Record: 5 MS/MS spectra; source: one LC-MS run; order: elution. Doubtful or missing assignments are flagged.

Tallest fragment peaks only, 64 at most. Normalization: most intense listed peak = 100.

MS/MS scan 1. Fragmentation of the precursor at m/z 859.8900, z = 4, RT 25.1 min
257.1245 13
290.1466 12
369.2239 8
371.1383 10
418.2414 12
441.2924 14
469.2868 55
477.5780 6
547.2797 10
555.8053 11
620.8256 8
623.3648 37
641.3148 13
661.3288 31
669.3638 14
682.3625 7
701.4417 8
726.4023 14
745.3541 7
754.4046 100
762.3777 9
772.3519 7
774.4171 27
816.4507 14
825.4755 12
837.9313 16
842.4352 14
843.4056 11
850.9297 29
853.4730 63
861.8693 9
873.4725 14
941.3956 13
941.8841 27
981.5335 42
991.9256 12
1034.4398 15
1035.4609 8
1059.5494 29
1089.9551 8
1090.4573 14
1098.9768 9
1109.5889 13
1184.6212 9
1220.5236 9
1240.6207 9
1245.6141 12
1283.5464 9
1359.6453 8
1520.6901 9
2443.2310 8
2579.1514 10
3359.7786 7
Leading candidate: RQLAPGMVQQMQSVC[Carbamidomethyl]SDC[Carbamidomethyl]N[Deamidated]GEGEVINEKDR [likely, 70%]; RQLAPGMVQQMQ[Deamidated]SVC[Carbamidomethyl]SDC[Carbamidomethyl]NGEGEVINEKDR [long shot, 20%]
The doubt is over which residue is modified.
Peak assignments (first sequence): 290.1466 (y2), 418.2414 (y3), 547.2797 (y4), 661.3288 (y5), 774.4171 (y6), 873.4725 (y7), 1059.5494 (y9), 1245.6141 (y11), 1520.6901 (y13), 861.8693 (y15++), 941.8841 (y16++), 1098.9768 (y19++), 469.2868 (b4), 623.3648 (b6), 754.4046 (b7), 853.4730 (b8), 981.5335 (b9), 1109.5889 (b10), 1240.6207 (b11), 620.8256 (b11++), 1089.9551 (y19-H2O++), 1090.4573 (y19-NH3++), 1283.5464 (y22-H2O++), 441.2924 (a4), 825.4755 (a8), 257.1245 (internal-QQ)

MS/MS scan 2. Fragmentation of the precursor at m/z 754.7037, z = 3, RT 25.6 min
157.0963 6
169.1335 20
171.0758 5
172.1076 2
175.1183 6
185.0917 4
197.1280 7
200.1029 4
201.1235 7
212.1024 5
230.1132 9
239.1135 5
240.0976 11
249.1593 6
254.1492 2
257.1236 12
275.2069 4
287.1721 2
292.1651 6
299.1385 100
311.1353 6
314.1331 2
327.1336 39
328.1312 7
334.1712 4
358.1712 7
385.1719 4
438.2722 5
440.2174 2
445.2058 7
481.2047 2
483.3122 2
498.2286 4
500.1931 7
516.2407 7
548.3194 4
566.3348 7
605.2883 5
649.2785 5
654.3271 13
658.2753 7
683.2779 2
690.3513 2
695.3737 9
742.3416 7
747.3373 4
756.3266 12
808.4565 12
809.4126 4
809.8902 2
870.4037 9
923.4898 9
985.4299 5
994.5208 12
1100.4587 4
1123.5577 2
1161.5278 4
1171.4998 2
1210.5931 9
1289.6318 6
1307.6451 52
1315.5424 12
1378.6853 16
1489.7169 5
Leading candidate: YYISTQQAPSEADLEQYKK [near certain, 99%]
Error: +1.8 ppm
Bond coverage: 13 of 18
Stretches of unproven order: S4-Q7
Peak assignments: 275.2069 (y2), 438.2722 (y3), 566.3348 (y4), 695.3737 (y5), 808.4565 (y6), 923.4898 (y7), 994.5208 (y8), 1123.5577 (y9), 1210.5931 (y10), 1307.6451 (y11), 654.3271 (y11++), 1378.6853 (y12), 327.1336 (b2), 440.2174 (b3), 548.3194 (y4-H2O), 1289.6318 (y11-H2O), 1489.7169 (y13-NH3), 299.1385 (a2), 157.0963 (internal-PS-CO), 172.1076 (internal-QA-CO), 185.0917 (internal-PS), 200.1029 (internal-QA), 201.1235 (internal-IS), 212.1024 (internal-TQ-H2O), 230.1132 (internal-TQ), 257.1236 (internal-QQ), 292.1651 (internal-YK), 314.1331 (internal-PSE), 358.1712 (internal-TQQ), 385.1719 (internal-APSE), 445.2058 (internal-STQQ)

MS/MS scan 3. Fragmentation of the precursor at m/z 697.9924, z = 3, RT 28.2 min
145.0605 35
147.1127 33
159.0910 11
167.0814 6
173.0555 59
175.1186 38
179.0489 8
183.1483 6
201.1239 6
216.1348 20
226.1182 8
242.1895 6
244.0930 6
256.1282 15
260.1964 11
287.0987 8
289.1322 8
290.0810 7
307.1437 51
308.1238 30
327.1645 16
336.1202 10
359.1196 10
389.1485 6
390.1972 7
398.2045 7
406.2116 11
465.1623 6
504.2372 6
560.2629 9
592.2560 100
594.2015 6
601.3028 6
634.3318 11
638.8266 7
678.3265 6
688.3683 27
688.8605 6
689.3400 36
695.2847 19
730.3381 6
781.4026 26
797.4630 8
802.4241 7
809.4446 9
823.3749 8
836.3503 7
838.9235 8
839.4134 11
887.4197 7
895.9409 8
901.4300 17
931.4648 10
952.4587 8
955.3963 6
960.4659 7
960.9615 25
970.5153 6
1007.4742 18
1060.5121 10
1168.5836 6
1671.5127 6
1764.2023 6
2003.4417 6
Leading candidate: [Carbamyl]-EENDWVRLPSKC[Carbamidomethyl]EVC[Carbamidomethyl]K [near certain, 99%]
Error: +1.9 ppm
Bond coverage: 12 of 15
Stretches of unproven order: R7-L8, P9-S10, C12-E13
Peak assignments: 147.1127 (y1), 307.1437 (y2), 406.2116 (y3), 695.2847 (y5), 823.3749 (y6), 1007.4742 (y8), 504.2372 (y8++), 638.8266 (y10++), 688.3683 (y11++), 781.4026 (y12++), 838.9235 (y13++), 895.9409 (y14++), 960.4659 (y15++), 173.0555 (b1), 289.1322 (y2-H2O), 887.4197 (y14-NH3++), 955.3963 (b7-NH3), 145.0605 (a1), 359.1196 (internal-END), 389.1485 (internal-C[Carbamidomethyl]EV), 159.0910 (imm. W)

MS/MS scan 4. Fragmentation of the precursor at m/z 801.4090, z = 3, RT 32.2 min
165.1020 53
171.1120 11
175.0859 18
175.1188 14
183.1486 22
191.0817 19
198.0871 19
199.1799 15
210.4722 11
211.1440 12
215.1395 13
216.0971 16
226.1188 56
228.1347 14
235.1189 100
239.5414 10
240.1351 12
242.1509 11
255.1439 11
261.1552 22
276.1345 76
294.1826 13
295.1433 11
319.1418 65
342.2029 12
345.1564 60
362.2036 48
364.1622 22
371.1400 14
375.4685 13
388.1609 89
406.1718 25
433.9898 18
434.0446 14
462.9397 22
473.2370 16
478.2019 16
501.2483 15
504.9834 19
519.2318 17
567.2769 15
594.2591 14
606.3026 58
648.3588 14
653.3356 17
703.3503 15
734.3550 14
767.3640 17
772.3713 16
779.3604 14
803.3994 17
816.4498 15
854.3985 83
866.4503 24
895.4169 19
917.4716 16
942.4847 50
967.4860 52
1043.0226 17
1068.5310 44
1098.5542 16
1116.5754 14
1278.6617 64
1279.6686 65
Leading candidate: [Carbamyl]-FQSLPHENKPLTLSNYQTNK [near certain, 99%]
Error: +1.1 ppm
Bond coverage: 11 of 19
Stretches of unproven order: P5-K9, P10-L11, N15-Q17, N19-K20
Peak assignments: 261.1552 (y2), 362.2036 (y3), 767.3640 (y6), 854.3985 (y7), 967.4860 (y8), 1068.5310 (y9), 1278.6617 (y11), 942.4847 (y16++), 191.0817 (b1), 319.1418 (b2), 406.1718 (b3), 473.2370 (y4-NH3), 388.1609 (b3-H2O), 501.2483 (b4-H2O), 866.4503 (b15-H2O++), 364.1622 (internal-PHE), 478.2019 (internal-PHEN), 606.3026 (internal-PHENK), 703.3503 (internal-PHENKP), 1279.6686 (y11 13C)

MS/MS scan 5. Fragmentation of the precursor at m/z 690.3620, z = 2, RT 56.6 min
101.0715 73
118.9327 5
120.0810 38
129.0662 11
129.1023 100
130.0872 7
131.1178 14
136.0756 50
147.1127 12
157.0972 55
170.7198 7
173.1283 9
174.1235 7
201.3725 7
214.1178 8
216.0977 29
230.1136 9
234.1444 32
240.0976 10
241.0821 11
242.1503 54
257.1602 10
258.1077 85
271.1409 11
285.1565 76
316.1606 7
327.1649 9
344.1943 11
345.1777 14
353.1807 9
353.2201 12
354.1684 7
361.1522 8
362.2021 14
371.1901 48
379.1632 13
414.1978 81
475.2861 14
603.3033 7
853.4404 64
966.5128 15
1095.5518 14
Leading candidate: [Carbamyl]-IQEIYSQIQSK [near certain, 99%]
Error: +0.1 ppm
Bond coverage: 8 of 10
Stretches of unproven order: Y5-Q7
Peak assignments: 147.1127 (y1), 234.1444 (y2), 362.2021 (y3), 475.2861 (y4), 853.4404 (y7), 157.0972 (b1), 285.1565 (b2), 414.1978 (b3), 130.0872 (y1-NH3), 344.1943 (y3-H2O), 345.1777 (y3-NH3), 129.1023 (a1), 257.1602 (a2), 216.0977 (internal-SQ), 230.1136 (internal-QE-CO), 240.0976 (internal-QE-H2O), 242.1503 (internal-QI), 258.1077 (internal-QE), 353.1807 (internal-QEI-H2O), 361.1522 (internal-YSQ-H2O), 371.1901 (internal-QEI), 379.1632 (internal-YSQ), 101.0715 (imm. Q), 136.0756 (imm. Y)

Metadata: Source organism: Homo sapiens. Recorded for this sample: material: lung tissue; clinical group: lung squamous cell carcinoma tumor; method: label-free LC-MS/MS, Q Exactive, basic reversed-phase fractionation; fraction: bRPLC fraction 01. Fragmentation: HCD.